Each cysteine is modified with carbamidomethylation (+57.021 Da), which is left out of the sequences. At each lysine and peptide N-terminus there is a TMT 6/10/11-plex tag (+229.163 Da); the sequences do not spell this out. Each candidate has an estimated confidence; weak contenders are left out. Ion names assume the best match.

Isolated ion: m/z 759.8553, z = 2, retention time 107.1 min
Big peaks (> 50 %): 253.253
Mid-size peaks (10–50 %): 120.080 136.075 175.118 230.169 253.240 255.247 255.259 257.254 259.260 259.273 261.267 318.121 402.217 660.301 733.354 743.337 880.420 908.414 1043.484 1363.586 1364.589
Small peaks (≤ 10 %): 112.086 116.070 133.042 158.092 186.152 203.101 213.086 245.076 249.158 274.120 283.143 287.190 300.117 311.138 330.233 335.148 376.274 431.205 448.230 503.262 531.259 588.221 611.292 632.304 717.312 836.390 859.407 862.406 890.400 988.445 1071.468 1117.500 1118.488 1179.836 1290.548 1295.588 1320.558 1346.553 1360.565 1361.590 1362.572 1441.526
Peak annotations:
175.118,y1
335.148,y2
448.230,y3
611.292,y4
859.407,y6
988.445,y7
1117.500,y8
287.190,b1
402.217,b2
531.259,b3
660.301,b4
908.414,b6
1071.468,b7
158.092,y1-17
318.121,y2-17
431.205,y3-17
743.337,b5-18
890.400,b6-18
503.262,a3
632.304,a4
880.420,a6
1043.484,a7
112.086,imm R-17
120.080,imm F
133.042,imm C(cam)
136.075,imm Y
230.169,whole tag
ID: GDEETFYLCR, probability 99%
PTMs: only the fixed ones; Molecular formula: C63[13C]4H100N15[15N]O22S; Theoretical neutral mass: 1517.7023 Da; Error: -4.1 ppm; Explained intensity: 42%; Backbone bonds with an ion: 8 of 9; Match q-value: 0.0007; Source protein: Uncharacterized protein (MGAL_10B081404, A0A8B6EUJ0); Position in protein: 106-115; Neutral mass: 1517.696 Da; Residues whose order the peaks leave open: T5-F6

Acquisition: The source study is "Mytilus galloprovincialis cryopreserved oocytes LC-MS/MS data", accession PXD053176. Organism of origin: Mytilus galloprovincialis. The sample: material: oocytes; multiplexed conditions: seawater control, DMSO 1.5 M, ethylene glycol 1.5 M, each cryoprotectant with flash freezing or monitored slow freezing; fraction: 1. Digestion protease: trypsin. Run on LTQ Orbitrap Elite.